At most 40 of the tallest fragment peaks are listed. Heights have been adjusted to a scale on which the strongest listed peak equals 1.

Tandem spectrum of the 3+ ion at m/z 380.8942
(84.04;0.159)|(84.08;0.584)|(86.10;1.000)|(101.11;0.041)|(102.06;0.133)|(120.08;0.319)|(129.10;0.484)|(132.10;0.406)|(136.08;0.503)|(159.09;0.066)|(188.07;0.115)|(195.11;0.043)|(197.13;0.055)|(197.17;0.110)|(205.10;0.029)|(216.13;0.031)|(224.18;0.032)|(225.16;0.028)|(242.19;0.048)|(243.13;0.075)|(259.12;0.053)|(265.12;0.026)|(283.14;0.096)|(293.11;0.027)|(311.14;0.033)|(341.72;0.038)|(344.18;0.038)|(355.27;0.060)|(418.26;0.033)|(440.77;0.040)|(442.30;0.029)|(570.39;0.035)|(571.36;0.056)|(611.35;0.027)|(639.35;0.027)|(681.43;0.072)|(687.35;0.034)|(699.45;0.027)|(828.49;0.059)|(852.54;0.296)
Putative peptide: KLLSKFYEL
ID confidence: 99%
Modifications: none
Monoisotopic mass: 1139.6590 Da
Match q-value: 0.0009
From protein: Ubiquitin carboxyl-terminal hydrolase 48 (USP48, Q86UV5)
Position in protein: 231-239
Precursor neutral mass: 1139.661 Da
Order not fixed by the main ion series: K1-L2, F6-Y7
Explained peaks:
132.10 → y1 +L
242.19 → b2 +KL
355.27 → b3 +L
442.30 → b4 +S
570.39 → b5 +K
440.77 → b7²⁺ +FY
243.13 → y2-H2O
224.18 → b2-H2O
225.16 → b2-NH3
699.45 → b6-H2O
101.11 → a1
216.13 → internal SK
265.12 → internal YE-CO
283.14 → internal FY-CO
293.11 → internal YE
311.14 → internal FY
84.08 → K-NH3 immonium
86.10 → L/I immonium
102.06 → E immonium
120.08 → F immonium
136.08 → Y immonium

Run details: Sample source (organism): Homo sapiens. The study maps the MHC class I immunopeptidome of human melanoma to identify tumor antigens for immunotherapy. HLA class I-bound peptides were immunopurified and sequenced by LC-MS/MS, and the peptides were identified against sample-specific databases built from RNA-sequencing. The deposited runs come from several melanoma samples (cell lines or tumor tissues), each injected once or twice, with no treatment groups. Digestion: none; peptides measured without protease treatment. MS/MS acquired on orbitrap.